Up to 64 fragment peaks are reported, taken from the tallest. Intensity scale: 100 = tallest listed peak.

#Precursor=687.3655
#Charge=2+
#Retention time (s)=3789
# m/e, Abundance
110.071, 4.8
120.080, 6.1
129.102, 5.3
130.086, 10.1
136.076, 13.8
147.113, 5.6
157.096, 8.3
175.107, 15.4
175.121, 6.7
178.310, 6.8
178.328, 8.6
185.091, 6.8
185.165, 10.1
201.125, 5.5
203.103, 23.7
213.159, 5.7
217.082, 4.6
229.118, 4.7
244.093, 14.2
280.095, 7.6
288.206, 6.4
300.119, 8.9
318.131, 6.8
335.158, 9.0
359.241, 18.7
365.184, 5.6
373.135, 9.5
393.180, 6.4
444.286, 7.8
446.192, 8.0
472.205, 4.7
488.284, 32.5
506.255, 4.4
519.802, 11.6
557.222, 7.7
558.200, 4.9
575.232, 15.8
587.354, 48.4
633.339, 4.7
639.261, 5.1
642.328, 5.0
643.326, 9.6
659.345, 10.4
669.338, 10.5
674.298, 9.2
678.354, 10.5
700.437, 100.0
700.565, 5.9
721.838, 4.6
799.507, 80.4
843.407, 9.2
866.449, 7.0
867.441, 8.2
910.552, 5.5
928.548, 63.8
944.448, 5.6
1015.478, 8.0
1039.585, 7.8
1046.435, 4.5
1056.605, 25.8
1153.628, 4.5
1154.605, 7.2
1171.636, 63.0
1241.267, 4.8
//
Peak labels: y1 175.121, y2 288.206, y3 359.241, y4 488.284, y5 587.354, y6 700.437, y7 799.507, y8 928.548, y9 1056.605, y10 1171.636, b2 203.103, b3 318.131, b4 446.192, b5 575.232, b6 674.298, y9-17 1039.585, y9-18^2 519.802, y10-18 1153.628, y10-17 1154.605, b2-18 185.091, b3-18 300.119, b5-18 557.222, b5-17 558.200, a2 175.107, VL-28 internal 185.165, EV-28 internal 201.125, VL internal 213.159, TD internal 217.082, EV internal 229.118, DQ internal 244.093, DQE internal 373.135, DQEV internal 472.205
Top hit: TTDQEVLVEALR 99%
Modified residues: none; Elemental formula: C58H100N16O22; Share of listed intensity explained: 74%; Bond coverage: 10 of 11; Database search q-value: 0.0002

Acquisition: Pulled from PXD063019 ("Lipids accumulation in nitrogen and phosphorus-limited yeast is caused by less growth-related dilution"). The study's record names Yarrowia lipolytica and Rhodotorula toruloides. Recorded for this sample: strain: IFO0880; material: cells; method: label-free data-dependent acquisition, Orbitrap Fusion Lumos. Protein digestion was performed with trypsin. Fragmentation was carried out by HCD.